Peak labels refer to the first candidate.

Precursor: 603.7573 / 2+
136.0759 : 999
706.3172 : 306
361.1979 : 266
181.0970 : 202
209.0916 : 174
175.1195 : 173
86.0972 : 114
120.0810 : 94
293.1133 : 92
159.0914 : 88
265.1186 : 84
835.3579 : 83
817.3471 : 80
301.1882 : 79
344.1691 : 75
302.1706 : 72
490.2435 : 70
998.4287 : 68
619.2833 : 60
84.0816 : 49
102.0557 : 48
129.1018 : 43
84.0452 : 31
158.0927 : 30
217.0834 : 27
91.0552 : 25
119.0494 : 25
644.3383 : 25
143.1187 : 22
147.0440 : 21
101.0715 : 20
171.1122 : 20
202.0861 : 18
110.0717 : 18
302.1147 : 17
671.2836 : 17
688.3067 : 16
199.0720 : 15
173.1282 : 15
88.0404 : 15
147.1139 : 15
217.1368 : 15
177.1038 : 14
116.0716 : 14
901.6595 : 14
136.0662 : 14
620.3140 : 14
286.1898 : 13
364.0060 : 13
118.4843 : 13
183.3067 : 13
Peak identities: 84.05 a(1) | 101.07 Q immonium | 102.06 E immonium | 136.08 Y immonium | 158.09 y(1)-NH3 | 159.09 W immonium | 175.12 y(1) | 181.10 a(2) | 199.07 int ES-H2O | 209.09 b(2) | 217.08 int ES | 265.12 int YE-CO | 293.11 int YE | 344.17 y(2)-NH3 | 361.20 y(2) | 490.24 y(3) | 619.28 y(4) | 688.31 y(5)-H2O | 706.32 y(5) | 817.35 y(6)-H2O | 835.36 y(6) | 998.43 y(7)
Likeliest peptide: (-17.03)-QPYESEEWR, 0.99
Mods: cyclisation to pyroglutamate on the N-terminus
Calculated monoisotopic mass: 1205.4989 Da
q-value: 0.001
Observed mass: 1205.500 Da
Order not shown by the fragments: Q1-P2

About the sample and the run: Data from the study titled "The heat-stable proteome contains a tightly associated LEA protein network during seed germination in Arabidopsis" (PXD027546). The sample analysed here came from Arabidopsis thaliana. Recorded for this sample: strain: Col-0; genotype: wild type; extract: heat-stable protein fraction. Peptides were produced with trypsin as the protease. The mass spectrometer used was Q Exactive HF, with HCD as the fragmentation method.